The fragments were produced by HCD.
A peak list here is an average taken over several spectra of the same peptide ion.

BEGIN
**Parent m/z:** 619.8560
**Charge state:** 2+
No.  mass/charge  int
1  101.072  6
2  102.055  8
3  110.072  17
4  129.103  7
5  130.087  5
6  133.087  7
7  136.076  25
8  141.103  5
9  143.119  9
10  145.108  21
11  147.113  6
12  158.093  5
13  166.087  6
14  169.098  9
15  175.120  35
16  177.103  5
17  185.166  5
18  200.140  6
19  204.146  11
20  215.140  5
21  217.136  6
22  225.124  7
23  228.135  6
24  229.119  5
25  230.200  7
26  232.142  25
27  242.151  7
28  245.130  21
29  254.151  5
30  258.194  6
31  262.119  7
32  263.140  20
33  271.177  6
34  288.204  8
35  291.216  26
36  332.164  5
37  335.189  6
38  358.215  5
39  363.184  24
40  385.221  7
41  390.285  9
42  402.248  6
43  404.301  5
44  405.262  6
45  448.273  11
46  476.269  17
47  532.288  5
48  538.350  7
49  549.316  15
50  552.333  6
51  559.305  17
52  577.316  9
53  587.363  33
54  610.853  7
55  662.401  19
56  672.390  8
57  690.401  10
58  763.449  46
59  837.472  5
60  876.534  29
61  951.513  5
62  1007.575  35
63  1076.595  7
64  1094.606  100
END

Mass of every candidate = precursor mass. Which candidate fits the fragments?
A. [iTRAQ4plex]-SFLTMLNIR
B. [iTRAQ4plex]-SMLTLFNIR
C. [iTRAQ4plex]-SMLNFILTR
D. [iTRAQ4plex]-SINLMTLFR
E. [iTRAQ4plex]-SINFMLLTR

B: [iTRAQ4plex]-SMLTLFNIR. The matched b and y ions number 7 for A, 15 for B, 7 for C, 3 for D and 3 for E.

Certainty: 99%
Fragment ions: y1 = 175.12; y2 = 288.20; y3 = 402.25; y4 = 549.32; y5 = 662.40; y6 = 763.45; y7 = 876.53; y8 = 1007.58; b1 = 232.14; b2 = 363.18; b3 = 476.27; b4 = 577.32; b5 = 690.40; b6 = 837.47; b7 = 951.51; y1-NH3 = 158.09; y2-NH3 = 271.18; y3-NH3 = 385.22; y4-NH3 = 532.29; b4-H2O = 559.31; b5-H2O = 672.39; a1 = 204.15; a2 = 335.19; a3 = 448.27; prec-H2O^2 = 610.85; int. NI-CO = 200.14; int. LT = 215.14; int. ML-CO = 217.14; int. NI = 228.14; int. ML = 245.13; int. FN = 262.12; cleaved tag = 145.11